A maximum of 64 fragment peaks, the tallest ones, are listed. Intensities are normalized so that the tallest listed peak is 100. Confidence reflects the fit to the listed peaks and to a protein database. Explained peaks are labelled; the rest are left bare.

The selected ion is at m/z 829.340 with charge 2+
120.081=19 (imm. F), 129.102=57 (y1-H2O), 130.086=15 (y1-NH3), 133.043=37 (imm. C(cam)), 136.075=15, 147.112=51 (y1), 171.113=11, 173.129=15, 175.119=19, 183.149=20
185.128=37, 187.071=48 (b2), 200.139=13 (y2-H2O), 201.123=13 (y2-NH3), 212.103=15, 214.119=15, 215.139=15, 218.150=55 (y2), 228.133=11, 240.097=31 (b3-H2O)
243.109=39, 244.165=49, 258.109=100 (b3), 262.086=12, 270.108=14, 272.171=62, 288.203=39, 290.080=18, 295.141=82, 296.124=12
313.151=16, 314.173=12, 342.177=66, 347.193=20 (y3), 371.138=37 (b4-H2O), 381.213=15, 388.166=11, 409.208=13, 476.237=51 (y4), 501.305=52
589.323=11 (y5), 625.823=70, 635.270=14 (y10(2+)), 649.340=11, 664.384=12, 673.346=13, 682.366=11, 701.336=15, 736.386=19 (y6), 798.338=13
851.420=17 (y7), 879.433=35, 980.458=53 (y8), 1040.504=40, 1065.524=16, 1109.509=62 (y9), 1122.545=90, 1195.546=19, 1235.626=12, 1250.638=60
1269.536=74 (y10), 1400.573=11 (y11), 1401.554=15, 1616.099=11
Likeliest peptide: EGAMC[Carbamidomethyl]EEDFIEEAK
Posterior probability: 0.99
Modified residues: carbamidomethylation on C5
Chemical formula: C68H104N16O28S2
Theoretical neutral mass: 1656.6647 Da
Cleavages seen: 12 of 13

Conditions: organism=Homo sapiens. Conditions of this sample: material: erythroid cells differentiated from umbilical cord blood; fraction: SCX fraction 2; method: label-free, Q Exactive. The proteins were cleaved with trypsin. Fragmentation method: HCD.